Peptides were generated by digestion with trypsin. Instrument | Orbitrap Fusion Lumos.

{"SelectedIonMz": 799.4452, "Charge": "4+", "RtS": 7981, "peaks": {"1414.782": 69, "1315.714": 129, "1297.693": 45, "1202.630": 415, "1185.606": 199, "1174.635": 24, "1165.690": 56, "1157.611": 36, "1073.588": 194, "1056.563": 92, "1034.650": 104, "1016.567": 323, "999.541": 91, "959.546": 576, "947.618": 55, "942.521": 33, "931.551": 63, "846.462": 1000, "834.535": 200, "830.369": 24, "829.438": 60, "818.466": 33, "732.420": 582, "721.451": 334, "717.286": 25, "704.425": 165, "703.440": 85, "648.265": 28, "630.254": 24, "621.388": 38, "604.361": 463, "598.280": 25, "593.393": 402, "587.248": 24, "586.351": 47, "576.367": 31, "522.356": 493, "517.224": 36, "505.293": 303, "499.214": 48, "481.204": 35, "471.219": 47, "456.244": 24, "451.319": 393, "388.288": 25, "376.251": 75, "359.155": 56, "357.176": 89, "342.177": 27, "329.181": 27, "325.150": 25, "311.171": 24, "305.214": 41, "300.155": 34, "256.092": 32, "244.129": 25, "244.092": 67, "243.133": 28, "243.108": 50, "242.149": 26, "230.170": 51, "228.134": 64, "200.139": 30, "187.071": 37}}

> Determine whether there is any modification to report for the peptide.
Yes, the peptide bears a TMTpro tag on the N-terminus and a TMTpro tag on K26.

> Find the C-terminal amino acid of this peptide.
That is lysine (K).

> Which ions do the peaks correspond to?
451.319 → y1 +K(tmtpro)
522.356 → y2 +A
593.393 → y3 +A
721.451 → y4 +Q
834.535 → y5 +I
947.618 → y6 +L
1034.650 → y7 +S
1165.690 → y8 +M
376.251 → b1 +(tmtpro)-A
505.293 → b2 +E
604.361 → b3 +V
732.420 → b4 +Q
846.462 → b5 +N
959.546 → b6 +L
1016.567 → b7 +G
1073.588 → b8 +G
1202.630 → b9 +E
1315.714 → b10 +L
1414.782 → b11 +V
703.440 → y4-H2O
704.425 → y4-NH3
586.351 → b3-H2O
829.438 → b5-NH3
942.521 → b6-NH3
999.541 → b7-NH3
1056.563 → b8-NH3
1185.606 → b9-NH3
1297.693 → b10-H2O
576.367 → a3
818.466 → a5
931.551 → a6
1174.635 → a9
187.071 → int GE
200.139 → int VQ-CO
228.134 → int VQ
242.149 → int IQ
243.108 → int QN
243.133 → int EL
244.092 → int GGE
244.129 → int VSG
300.155 → int GEL
342.177 → int VQN
357.176 → int EVQ
359.155 → int SGVD
471.219 → int EVQN
305.214 → tag ion

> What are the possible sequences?
(tmtpro)-AEVQNLGGELVVSGVDSAMSLIQAAK(tmtpro)
Confidence in the match: 0.99

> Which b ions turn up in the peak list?
b1, b2, b3, b4, b5, b6, b7, b8, b9, b10 and b11.

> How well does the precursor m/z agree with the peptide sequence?
Theoretical m/z = 799.4451, thus error = +0.1 ppm.